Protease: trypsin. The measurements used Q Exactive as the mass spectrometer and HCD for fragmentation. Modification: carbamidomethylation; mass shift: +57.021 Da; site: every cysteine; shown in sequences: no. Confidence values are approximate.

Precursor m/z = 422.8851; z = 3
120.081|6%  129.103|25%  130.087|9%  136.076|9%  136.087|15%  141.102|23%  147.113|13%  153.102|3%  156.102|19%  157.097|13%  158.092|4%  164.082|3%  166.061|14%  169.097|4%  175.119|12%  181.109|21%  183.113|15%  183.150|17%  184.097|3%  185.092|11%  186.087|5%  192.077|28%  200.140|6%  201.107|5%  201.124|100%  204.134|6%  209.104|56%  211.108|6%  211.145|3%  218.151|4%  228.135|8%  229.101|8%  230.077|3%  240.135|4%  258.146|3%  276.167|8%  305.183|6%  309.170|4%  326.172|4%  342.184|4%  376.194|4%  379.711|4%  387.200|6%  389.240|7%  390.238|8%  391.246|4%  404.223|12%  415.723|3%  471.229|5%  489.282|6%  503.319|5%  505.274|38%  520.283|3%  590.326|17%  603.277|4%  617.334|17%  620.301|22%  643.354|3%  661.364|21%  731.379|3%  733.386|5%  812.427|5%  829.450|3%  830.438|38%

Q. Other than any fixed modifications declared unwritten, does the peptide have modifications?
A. Yes. Modification list: deamidation on N7.

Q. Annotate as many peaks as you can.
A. y1-17 at 158.092; y1 at 175.119; a2 at 201.124; b2-18 at 211.108; y2 at 276.167; int. PIN(+0.98) at 326.172; y3-17 at 387.200; y3 at 404.223; y7^2 at 415.723; y4 at 505.274; y5-17 at 603.277; y5 at 620.301; y6 at 733.386; y7-18 at 812.427; y7 at 830.438

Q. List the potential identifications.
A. DIAHPIN(+0.98)TQTR
Match confidence: 99%
Lower-ranked matches: none